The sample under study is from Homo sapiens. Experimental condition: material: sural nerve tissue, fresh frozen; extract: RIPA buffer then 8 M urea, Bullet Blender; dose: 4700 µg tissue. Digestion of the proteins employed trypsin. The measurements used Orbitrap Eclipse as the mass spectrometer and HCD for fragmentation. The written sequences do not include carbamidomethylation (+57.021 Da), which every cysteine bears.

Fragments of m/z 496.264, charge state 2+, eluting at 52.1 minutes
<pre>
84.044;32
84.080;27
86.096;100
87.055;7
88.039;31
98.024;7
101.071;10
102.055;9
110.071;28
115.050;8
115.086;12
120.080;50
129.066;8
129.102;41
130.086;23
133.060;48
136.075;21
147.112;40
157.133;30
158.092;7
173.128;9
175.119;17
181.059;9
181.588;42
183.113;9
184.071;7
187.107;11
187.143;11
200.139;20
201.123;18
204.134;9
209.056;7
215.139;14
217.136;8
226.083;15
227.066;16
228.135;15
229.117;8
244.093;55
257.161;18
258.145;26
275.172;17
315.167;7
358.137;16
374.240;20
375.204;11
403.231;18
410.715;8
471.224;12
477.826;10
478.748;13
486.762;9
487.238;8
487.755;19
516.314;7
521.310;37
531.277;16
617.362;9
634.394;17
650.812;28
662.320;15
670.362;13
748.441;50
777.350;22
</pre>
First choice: DQNIFVQK (very strong)
PTMs: none | Formula: C44H70N12O14 | Matched intensity: 58% | Backbone bonds with an ion: 6 of 7 | Protein: Biliverdin reductase A (BLVRA, P53004) | Position in protein: 254-261 | Species: Homo sapiens | Order taken from the database: D1-Q2
Peak identities: 147.112 [y1+]; 275.172 [y2+]; 374.240 [y3+]; 521.310 [y4+]; 634.394 [y5+]; 748.441 [y6+]; 244.093 [b2+]; 358.137 [b3+]; 471.224 [b4+]; 129.102 [y1-H2O+]; 130.086 [y1-NH3+]; 257.161 [y2-H2O+]; 258.145 [y2-NH3+]; 617.362 [y5-NH3+]; 226.083 [b2-H2O+]; 227.066 [b2-NH3+]; 88.039 [a1+]; 487.755 [p-NH3++]; 200.139 [NI-CO internal]; 228.135 [NI internal]; 375.204 [NIF internal]; 84.044 [imm. Q-NH3]; 84.080 [imm. K-NH3]; 86.096 [imm. L/I]; 87.055 [imm. N]; 101.071 [imm. Q]; 120.080 [imm. F]